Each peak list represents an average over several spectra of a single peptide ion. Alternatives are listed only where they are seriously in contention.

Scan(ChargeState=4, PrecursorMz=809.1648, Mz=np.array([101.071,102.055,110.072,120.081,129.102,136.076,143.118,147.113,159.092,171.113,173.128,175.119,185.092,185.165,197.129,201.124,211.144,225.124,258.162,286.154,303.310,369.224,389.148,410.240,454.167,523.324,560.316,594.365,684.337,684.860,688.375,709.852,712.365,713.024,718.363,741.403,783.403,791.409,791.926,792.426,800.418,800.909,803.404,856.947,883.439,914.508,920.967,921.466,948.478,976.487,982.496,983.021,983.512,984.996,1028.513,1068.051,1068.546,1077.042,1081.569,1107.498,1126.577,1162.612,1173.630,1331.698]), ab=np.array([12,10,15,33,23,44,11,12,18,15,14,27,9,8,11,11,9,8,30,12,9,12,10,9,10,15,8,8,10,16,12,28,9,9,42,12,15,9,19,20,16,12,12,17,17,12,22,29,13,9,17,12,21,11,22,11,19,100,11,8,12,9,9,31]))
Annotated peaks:
- y1+ +R, 175.12
- y11++, 684.86
- y12++ +L, 741.40
- y13++ +T, 791.93
- y15++ +EE, 920.97
- y16++ +Q, 985.00
- y17++ +S, 1028.51
- y18++ +P, 1077.04
- y18+++, 718.36
- y19++ +V, 1126.58
- y28++++, 791.41
- b5+, 410.24
- b6+ +L, 523.32
- b7+ +A, 594.37
- b9+ +C(+57.02)E, 883.44
- b10+ +V, 982.50
- b11+ +V, 1081.57
- y16-NH3++, 976.49
- a2+, 101.07
- internal PS, 185.09
- internal VP, 197.13
- internal PL, 211.14
- internal ER, 286.15
- internal C(+57.02)EV, 389.15
- internal PLLAC(+57.02)E, 684.34
- E immonium, 102.06
- H immonium, 110.07
- W immonium, 159.09
- y13++ 13C, 792.43
- y15++ 13C, 921.47
Assignment: AGAPLLAC(+57.02)EVVPSQEETLAQTAHWITERR
Assignment confidence: 99%
PTMs: carbamidomethylation on C8 | Molecular formula: C140H225N41O45S | Calculated monoisotopic mass: 3232.6299 Da | Share of listed intensity explained: 51% | Bond coverage: 14 of 28 | Protein: NMN amidohydrolase-like protein YfaY (yfaY, P77808) | Protein's organism: Escherichia coli | Order taken from the database: G2-L5, C8-E9, A19-R28

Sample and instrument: The sample was taken from Escherichia coli. How were the ions fragmented? By HCD.